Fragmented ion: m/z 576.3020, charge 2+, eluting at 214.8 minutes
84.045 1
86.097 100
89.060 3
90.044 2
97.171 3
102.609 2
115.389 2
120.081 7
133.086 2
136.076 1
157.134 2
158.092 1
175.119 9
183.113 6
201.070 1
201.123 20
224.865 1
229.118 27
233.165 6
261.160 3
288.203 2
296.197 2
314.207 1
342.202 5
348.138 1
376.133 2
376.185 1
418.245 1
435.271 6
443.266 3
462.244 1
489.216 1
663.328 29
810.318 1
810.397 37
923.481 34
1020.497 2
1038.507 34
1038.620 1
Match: IDLFC[Nethylmaleimide]FLR
Conf.: 99%
Monoisotopic mass: 1150.5845 Da
Species: Drosophila melanogaster
Observed mass: 1150.589 Da
Stretches of unproven order: none
Fragment matches: 175.12 -> y1, 288.20 -> y2, 435.27 -> y3, 663.33 -> y4, 810.40 -> y5, 923.48 -> y6, 462.24 -> y6²⁺, 1038.51 -> y7, 229.12 -> b2, 342.20 -> b3, 158.09 -> y1-NH3, 418.25 -> y3-NH3, 1020.50 -> y7-H2O, 201.12 -> a2, 314.21 -> a3, 233.17 -> int. LF-CO, 261.16 -> int. LF, 348.14 -> int. FC[Nethylmaleimide]-CO, 376.13 -> int. FC[Nethylmaleimide], 376.19 -> int. DLF, 489.22 -> int. LFC[Nethylmaleimide], 86.10 -> immonium L/I, 120.08 -> immonium F

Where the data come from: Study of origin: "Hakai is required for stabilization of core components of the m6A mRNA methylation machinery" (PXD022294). The sample is from Drosophila melanogaster. Sample details: strain: S2R+; material: cells; genotype: control knockdown (lacZ dsRNA). The digest was prepared with trypsin. Data were collected with HCD fragmentation on Q Exactive Plus.